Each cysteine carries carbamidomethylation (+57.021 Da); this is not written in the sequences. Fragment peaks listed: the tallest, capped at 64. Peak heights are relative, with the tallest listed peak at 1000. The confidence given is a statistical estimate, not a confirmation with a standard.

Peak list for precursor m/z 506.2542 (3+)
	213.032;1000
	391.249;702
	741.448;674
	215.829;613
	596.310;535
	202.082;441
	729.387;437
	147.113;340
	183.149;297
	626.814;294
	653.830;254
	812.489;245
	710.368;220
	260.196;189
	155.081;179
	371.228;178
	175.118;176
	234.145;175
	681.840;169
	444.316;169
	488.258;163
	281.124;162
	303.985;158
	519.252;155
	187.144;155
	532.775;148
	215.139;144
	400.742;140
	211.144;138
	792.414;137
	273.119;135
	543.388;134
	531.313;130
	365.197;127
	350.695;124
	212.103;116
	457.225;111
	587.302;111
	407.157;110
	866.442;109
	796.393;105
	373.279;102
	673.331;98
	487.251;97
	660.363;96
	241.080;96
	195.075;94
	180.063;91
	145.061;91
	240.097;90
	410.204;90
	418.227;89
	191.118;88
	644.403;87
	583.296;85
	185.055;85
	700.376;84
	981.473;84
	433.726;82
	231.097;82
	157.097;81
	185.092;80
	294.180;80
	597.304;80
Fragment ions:
y1	175.118
y4	519.252
y6	729.387
y6^2+	365.197
y7	866.442
y7^2+	433.726
y8	981.473
y10^2+	596.310
y12^2+	681.840
b2	155.081
b3	212.103
y10-18^2+	587.302
y12-17^2+	673.331
Proposed sequence: GPGNPLDHPITNER, 99%
Molecular formula: C64H101N21O22
Monoisotopic mass: 1515.7430 Da
Mass error: -1.5 ppm
Intensity explained: 20%
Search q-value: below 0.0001
Observed mass: 1515.741 Da

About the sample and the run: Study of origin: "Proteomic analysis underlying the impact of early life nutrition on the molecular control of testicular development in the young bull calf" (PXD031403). Sample: Bos taurus. The protease here was trypsin. Run on Q Exactive, fragmented with HCD.